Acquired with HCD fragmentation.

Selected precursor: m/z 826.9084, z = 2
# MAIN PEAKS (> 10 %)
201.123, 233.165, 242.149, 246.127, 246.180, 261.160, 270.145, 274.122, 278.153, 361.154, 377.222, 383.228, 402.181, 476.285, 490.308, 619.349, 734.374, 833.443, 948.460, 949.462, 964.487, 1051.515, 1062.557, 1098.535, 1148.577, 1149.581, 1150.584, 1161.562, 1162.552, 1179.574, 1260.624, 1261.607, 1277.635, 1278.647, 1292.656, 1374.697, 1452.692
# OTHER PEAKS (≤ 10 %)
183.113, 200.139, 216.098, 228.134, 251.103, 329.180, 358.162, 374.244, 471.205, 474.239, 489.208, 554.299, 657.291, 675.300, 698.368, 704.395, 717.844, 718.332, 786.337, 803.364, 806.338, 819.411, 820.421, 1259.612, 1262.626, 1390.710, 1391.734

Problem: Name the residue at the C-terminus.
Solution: K (lysine).

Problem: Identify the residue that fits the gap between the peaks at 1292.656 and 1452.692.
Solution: Measured gap 160.036 versus residue mass 160.031: a match to cysteine (C) with carbamidomethylation.

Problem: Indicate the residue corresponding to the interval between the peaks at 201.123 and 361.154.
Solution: The residue mass of cysteine (C) with carbamidomethylation is 160.031, which matches the gap of 160.031.

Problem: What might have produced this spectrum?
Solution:
1. SIC[Carbamidomethyl]LQSMVDELMVK, probability 0.99

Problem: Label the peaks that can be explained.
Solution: y9+ 1051.515; b3+ 361.154; y10+ 1179.574; IC[Carbamidomethyl]-CO internal 246.127; y11+ 1292.656; y10-NH3+ 1162.552; y7+ 833.443; y8+ 964.487; y6+ 734.374; IC[Carbamidomethyl] internal 274.122; C[Carbamidomethyl]LQ internal 402.181; y12+ 1452.692; b2+ 201.123; y5+ 619.349; y3+ 377.222; y10-H2O+ 1161.562; y4+ 490.308; LQ internal 242.149; y2+ 246.180; QS internal 216.098; b4+ 474.239; DEL internal 358.162; y12-NH3++ 718.332; y12-H2O++ 717.844; LQS internal 329.180; b2-H2O+ 183.113

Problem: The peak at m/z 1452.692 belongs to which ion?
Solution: The ion at m/z 1452.692 is y12+, corresponding to the last 12 residues (CLQSMVDELMVK), charge 1+.